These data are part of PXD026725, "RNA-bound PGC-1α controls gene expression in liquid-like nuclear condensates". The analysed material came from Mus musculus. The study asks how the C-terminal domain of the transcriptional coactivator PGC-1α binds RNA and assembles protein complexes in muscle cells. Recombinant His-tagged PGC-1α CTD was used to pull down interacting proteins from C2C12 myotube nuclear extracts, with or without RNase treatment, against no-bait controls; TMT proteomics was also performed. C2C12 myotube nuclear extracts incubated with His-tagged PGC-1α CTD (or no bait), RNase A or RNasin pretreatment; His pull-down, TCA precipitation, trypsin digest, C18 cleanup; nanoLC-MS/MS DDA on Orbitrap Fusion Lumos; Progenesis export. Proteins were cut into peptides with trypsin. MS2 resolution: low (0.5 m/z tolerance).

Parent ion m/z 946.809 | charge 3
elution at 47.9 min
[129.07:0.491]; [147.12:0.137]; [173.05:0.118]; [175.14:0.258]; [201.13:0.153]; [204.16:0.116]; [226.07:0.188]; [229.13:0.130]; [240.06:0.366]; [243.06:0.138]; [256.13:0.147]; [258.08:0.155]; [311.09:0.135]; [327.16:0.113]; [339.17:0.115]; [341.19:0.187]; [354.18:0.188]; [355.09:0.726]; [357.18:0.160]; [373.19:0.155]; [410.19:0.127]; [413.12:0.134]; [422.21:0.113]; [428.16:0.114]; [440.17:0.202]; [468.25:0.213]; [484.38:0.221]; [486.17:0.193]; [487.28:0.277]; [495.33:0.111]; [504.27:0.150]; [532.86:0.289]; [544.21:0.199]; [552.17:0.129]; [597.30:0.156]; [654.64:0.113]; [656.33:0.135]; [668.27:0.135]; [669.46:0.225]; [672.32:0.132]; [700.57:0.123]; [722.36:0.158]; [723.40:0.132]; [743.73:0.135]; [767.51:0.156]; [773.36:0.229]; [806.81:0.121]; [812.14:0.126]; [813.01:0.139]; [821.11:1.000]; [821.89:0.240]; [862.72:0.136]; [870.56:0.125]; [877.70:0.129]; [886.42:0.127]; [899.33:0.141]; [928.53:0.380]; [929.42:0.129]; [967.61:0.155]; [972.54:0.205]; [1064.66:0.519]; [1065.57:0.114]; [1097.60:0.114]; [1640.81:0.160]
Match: EQDLEGATVVGVPGEEQKAQTQGPSVGK
Posterior probability: 99%
Close rivals: -
Molecular formula: C119H196N34O46
Calculated mass: 2837.4043 Da
Bonds covered: 13 of 27
From protein: Microtubule-associated protein tau (Mapt, P10637)
Protein's organism: Mus musculus
Measured neutral mass: 2837.405 Da
Order not fixed by the main ion series: E1-Q2, D3-L4, E5-V10, P13-G14, E15-K18, A19-Q20, P24-V26
Fragment annotation: 129.07 -> y1-H2O; 147.12 -> y1; 204.16 -> y2; 240.06 -> b2-H2O; 258.08 -> b2; 355.09 -> b3-H2O; 373.19 -> b3 or y4-NH3; 468.25 -> b4-H2O; 486.17 -> b4; 487.28 -> y5; 544.21 -> y6; 597.30 -> b5-H2O; 672.32 -> y7; 743.73 -> y14^2; 773.36 -> y8; 821.11 -> y16^2; 870.56 -> y17^2; 899.33 -> y18^2; 972.54 -> y10; 1640.81 -> y16